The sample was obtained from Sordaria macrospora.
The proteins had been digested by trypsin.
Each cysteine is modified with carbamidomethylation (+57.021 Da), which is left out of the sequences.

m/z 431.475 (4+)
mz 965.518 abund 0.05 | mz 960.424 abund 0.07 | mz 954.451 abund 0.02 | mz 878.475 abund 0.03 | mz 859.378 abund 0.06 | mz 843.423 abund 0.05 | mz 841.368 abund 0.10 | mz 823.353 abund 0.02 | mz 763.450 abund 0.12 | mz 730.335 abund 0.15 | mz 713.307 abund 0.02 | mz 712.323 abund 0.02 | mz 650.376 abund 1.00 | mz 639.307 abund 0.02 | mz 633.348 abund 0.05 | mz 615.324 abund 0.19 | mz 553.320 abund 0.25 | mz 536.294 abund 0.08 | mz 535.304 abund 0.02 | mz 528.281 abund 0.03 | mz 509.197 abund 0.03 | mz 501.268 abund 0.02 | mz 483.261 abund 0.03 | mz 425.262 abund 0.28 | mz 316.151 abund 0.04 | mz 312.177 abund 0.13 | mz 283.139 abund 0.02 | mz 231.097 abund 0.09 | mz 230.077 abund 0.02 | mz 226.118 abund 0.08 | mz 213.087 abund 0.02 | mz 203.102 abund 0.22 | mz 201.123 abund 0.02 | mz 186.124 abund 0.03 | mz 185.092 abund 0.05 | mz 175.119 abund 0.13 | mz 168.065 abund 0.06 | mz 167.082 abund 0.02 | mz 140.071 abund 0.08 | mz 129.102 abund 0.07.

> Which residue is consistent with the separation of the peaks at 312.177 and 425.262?
The gap is 113.085, which matches leucine or isoleucine (L/I), residue mass 113.084.

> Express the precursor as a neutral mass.
(m/z − 1.00728) × 4 = 1721.871 Da.

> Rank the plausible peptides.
{"TEDNGKISDLPQLHR": 0.99}

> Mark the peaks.
175.119 (y1) | 312.177 (y2) | 425.262 (y3) | 553.320 (y4) | 650.376 (y5) | 763.450 (y6) | 878.475 (y7) | 965.518 (y8) | 483.261 (y8^2) | 231.097 (b2) | 960.424 (b9) | 536.294 (y4-NH3) | 633.348 (y5-NH3) | 213.087 (b2-H2O) | 203.102 (a2) | 186.124 (int GK) | 201.123 (int IS) | 226.118 (int PQ) | 230.077 (int DN) | 316.151 (int ISD)

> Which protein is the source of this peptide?
Cupin type-2 domain-containing protein (SMACR_03348, A0A8S8ZK08), residues 7 to 21.

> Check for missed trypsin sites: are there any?
Yes, 1: after K6.

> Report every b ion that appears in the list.
b2 and b9.

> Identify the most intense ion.
Peak at m/z 650.376, assigned y5: the last 5 residues (PQLHR), charge 1+.